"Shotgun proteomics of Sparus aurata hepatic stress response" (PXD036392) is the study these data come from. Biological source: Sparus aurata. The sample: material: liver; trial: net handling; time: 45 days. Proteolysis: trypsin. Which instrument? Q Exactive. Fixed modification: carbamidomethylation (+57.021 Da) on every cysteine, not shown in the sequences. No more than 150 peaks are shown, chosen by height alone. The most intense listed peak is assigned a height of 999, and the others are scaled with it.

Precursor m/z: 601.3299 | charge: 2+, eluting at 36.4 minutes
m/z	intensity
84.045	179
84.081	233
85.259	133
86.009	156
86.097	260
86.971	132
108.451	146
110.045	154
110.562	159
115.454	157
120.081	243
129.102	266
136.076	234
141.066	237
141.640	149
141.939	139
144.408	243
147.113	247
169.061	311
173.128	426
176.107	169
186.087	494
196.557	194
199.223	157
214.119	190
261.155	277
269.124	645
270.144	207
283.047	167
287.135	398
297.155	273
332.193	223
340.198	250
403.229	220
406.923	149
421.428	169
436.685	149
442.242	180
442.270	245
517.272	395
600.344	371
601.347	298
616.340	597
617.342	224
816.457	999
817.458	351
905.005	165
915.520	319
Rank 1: ANTVSLVNAANK [secure]
Monoisotopic mass: 1200.6463 Da | Precursor mass error: -0.8 ppm | Share of listed intensity explained: 52% | Cleavages seen: 9 of 11 | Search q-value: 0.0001 | From protein: Thyroxine-binding globulin (LOC115581111, A0A671VUD3) | Protein positions: 17-28 | Species: Sparus aurata | Neutral mass: 1200.645 Da
Fragment matches:
immonium K-NH3 84.081
immonium L/I 86.097
y(1)-H2O 129.102
y(1) 147.113
b(2)-NH3 169.061
b(2) 186.087
VN internal 214.119
y(2) 261.155
b(3)-H2O 269.124
b(3) 287.135
y(3) 332.193
y(4) 403.229
y(5) 517.272
y(6) 616.340
y(6) M+1 617.342
y(8) 816.457
y(8) M+1 817.458
y(9) 915.520